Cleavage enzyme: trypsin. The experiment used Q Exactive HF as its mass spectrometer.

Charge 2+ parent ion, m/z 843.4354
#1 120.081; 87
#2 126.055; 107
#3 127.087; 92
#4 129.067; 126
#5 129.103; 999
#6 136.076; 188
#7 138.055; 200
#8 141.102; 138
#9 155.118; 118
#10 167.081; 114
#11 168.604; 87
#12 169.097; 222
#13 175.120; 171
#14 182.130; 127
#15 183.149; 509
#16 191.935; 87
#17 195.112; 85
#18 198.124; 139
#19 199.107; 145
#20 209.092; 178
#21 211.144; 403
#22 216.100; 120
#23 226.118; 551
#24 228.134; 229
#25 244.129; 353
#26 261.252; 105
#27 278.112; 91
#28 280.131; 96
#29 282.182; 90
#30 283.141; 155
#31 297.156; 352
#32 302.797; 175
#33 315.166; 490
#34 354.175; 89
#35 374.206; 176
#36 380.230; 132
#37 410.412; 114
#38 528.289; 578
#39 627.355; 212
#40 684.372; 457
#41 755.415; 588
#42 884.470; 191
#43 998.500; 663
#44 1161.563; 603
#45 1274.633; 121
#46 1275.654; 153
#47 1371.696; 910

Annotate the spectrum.
1371.696 (y13); 998.500 (y10); 1161.563 (y11); 755.415 (y8); 528.289 (y5); 226.118 (b2-18); 183.149 (int(PL-28)); 315.166 (b3); 684.372 (y7); 211.144 (int(PL)); 244.129 (b2); 297.156 (b3-18); 228.134 (int(AGV)); 169.097 (int(AP)); 627.355 (y6); 136.076 (imm. Y); 374.206 (int(PLY)); 175.120 (y1); 283.141 (int(GPQ)); 141.102 (int(AP-28)); 129.067 (int(AG)); 1274.633 (y12); 278.112 (int(YN)); 282.182 (int(APL)); 354.175 (int(GPQA))

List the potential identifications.
DKAPLYNEAGVGPQAR
Est. probability: 0.99

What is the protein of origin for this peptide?
Uncharacterized protein (ALT_2405, A0AAN4PE96, Aspergillus lentulus), residues 109 to 124; the same sequence is also encoded elsewhere (other genes: 1).